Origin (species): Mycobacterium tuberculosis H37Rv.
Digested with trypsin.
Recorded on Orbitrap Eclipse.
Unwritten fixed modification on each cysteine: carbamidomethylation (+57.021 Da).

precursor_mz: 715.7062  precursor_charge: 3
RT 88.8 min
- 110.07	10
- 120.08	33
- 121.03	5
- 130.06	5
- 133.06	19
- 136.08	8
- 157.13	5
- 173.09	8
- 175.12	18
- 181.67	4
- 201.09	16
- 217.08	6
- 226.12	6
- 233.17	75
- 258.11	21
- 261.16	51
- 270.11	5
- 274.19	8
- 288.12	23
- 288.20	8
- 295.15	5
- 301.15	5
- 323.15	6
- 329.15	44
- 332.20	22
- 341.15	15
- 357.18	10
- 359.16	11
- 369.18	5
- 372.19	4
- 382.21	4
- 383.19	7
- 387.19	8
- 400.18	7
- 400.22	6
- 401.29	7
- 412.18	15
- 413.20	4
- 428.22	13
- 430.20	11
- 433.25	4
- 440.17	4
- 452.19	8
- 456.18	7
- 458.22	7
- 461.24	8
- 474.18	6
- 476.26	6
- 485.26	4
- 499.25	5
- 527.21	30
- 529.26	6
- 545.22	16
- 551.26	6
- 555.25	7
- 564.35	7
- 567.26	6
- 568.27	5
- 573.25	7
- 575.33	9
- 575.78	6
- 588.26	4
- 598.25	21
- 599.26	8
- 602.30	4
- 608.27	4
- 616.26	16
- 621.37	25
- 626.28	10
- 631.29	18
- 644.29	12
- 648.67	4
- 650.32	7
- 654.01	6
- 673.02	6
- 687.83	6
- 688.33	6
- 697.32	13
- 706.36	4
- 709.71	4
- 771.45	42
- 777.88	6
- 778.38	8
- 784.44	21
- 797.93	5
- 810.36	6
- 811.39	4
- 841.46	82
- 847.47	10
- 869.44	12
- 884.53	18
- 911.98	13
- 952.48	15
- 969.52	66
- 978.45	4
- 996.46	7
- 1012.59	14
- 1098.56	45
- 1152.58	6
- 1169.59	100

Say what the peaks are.
H immonium (110.07), y1 (175.12), y2 (288.20), a4 (295.15), b4 (323.15), b5 (452.19), b6 (551.26), b11^2 (567.26), y4 (575.33), b12^2 (631.29), b7 (650.32), y16^3 (654.01), y17^3 (673.02), b13^2 (687.83), b13^2 iso1 (688.33), parent-18^3 (709.71), y6 (771.45), y13^2 (797.93), b8 (810.36), y14^2 (847.47), y7 (884.53), y15^2 (911.98), b10-18 (978.45), b10 (996.46), y8 (1012.59)

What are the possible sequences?
GAGHEVVCVSHQLPVWTLR
Conf.: 99%
Next best: none
Likely also present: FLAEQGYGYIIR, 2+, precursor 715.38. Ions: b2 (261.16), b3 (332.20), y3 (401.29), b4 (461.24), y4 (564.35), y5 (621.37), y6 (784.44), y7 (841.46), y8 (969.52), y9 (1098.56), y10 (1169.59)